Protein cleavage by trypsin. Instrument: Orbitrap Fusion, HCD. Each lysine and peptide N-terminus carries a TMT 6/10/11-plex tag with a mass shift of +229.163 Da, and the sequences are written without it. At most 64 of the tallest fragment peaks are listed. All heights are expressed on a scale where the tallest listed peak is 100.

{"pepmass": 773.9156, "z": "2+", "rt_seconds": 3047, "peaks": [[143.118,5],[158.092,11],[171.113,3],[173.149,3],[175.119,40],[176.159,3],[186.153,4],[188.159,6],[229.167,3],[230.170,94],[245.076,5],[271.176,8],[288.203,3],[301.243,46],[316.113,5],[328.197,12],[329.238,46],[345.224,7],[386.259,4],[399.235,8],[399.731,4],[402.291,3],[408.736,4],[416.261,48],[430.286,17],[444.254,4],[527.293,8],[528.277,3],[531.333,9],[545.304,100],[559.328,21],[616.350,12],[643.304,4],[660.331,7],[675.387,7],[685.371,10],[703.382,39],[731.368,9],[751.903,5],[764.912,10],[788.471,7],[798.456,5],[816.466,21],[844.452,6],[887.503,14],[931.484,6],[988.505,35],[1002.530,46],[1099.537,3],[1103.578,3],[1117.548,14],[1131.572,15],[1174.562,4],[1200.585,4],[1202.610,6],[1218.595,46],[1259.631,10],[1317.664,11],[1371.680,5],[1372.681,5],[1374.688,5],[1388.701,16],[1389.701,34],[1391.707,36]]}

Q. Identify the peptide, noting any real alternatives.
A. VTEGSIADEAGLR (prob. 0.99)

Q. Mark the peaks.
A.
175.119,y1
288.203,y2
345.224,y3
416.261,y4
545.304,y5
660.331,y6
731.368,y7
844.452,y8
931.484,y9
988.505,y10
1117.548,y11
1218.595,y12
329.238,b1
430.286,b2
559.328,b3
616.350,b4
703.382,b5
816.466,b6
887.503,b7
1002.530,b8
1131.572,b9
1202.610,b10
1259.631,b11
158.092,y1-17
271.176,y2-17
328.197,y3-17
399.235,y4-17
527.293,y5-18
528.277,y5-17
643.304,y6-17
1099.537,y11-18
1200.585,y12-18
685.371,b5-18
798.456,b6-18
301.243,a1
402.291,a2
531.333,a3
675.387,a5
788.471,a6
1103.578,a9
764.912,parent-18^2
143.118,int(GL-28)
171.113,int(GL)
245.076,int(DE)
316.113,int(ADE)
230.170,cleaved tag

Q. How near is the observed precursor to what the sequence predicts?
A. Theoretical m/z = 773.9173, thus error = -2.3 ppm.

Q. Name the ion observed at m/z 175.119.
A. m/z 175.119: y1, the last residue (R), charge 1+.